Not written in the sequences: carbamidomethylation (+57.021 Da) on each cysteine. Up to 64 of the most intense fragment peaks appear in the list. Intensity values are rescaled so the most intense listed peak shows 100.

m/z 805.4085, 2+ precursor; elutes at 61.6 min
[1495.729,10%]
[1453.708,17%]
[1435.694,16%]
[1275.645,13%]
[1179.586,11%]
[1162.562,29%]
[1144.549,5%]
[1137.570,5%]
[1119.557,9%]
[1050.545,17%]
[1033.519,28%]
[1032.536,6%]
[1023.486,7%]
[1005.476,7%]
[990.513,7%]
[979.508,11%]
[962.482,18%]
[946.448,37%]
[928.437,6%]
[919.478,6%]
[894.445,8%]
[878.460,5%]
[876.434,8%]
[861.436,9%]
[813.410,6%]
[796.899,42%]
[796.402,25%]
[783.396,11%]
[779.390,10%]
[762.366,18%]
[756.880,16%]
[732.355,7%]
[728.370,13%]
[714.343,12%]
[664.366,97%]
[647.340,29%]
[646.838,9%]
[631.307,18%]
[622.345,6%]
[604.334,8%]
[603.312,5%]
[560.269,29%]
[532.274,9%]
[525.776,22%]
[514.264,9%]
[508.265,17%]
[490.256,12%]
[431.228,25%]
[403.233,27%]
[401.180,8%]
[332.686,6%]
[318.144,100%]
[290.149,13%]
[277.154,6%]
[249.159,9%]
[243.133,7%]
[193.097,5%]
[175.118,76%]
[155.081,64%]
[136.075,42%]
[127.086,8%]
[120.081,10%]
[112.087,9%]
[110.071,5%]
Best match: PGYLEATVDWFRR [99%]
PTMs: none; Precursor mass error: -1.5 ppm; Cleavages seen: 10 of 12; From protein: Inorganic pyrophosphatase (PPA1, Q15181); Protein positions: 180-192; Measured neutral mass: 1608.802 Da; Stretches of unproven order: W10-R12
Interpreted peaks:
[1495.729,10%] "y12-NH3+"
[1453.708,17%] "?"
[1435.694,16%] "b12+"
[1275.645,13%] "y10-NH3+"
[1179.586,11%] "y9+"
[1162.562,29%] "y9-NH3+"
[1144.549,5%] "?"
[1137.570,5%] "?"
[1119.557,9%] "?"
[1050.545,17%] "y8+"
[1033.519,28%] "y8-NH3+"
[1032.536,6%] "y8-H2O+"
[1023.486,7%] "?"
[1005.476,7%] "?"
[990.513,7%] "?"
[979.508,11%] "y7+"
[962.482,18%] "y7-NH3+"
[946.448,37%] "b9+"
[928.437,6%] "b9-H2O+"
[919.478,6%] "?"
[894.445,8%] "?"
[878.460,5%] "y6+"
[876.434,8%] "?"
[861.436,9%] "y6-NH3+"
[813.410,6%] "b8-H2O+"
[796.899,42%] "precursor-NH3++"
[796.402,25%] "precursor-H2O++"
[783.396,11%] "?"
[779.390,10%] "y5+"
[762.366,18%] "y5-NH3+"
[756.880,16%] "y12++"
[732.355,7%] "b7+"
[728.370,13%] "y11++"
[714.343,12%] "b7-H2O+"
[664.366,97%] "y4+"
[647.340,29%] "y4-NH3+"
[646.838,9%] "y10++"
[631.307,18%] "b6+"
[622.345,6%] "?"
[604.334,8%] "?"
[603.312,5%] "a6+"
[560.269,29%] "b5+"
[532.274,9%] "a5+"
[525.776,22%] "y8++"
[514.264,9%] "?"
[508.265,17%] "?"
[490.256,12%] "y7++"
[431.228,25%] "b4+"
[403.233,27%] "a4+"
[401.180,8%] "int. VDW"
[332.686,6%] "?"
[318.144,100%] "b3+"
[290.149,13%] "a3+"
[277.154,6%] "int. YL"
[249.159,9%] "int. YL-CO"
[243.133,7%] "int. LE"
[193.097,5%] "?"
[175.118,76%] "y1+"
[155.081,64%] "b2+"
[136.075,42%] "immonium Y"
[127.086,8%] "a2+"
[120.081,10%] "immonium F"
[112.087,9%] "immonium R-NH3"
[110.071,5%] "?"

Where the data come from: Sample species: Homo sapiens. Sample details: strain: HEK293; material: cells; extract: total proteome; method: SILAC labelling; fraction: 07. The protease used was trypsin. Fragmentation technique: HCD.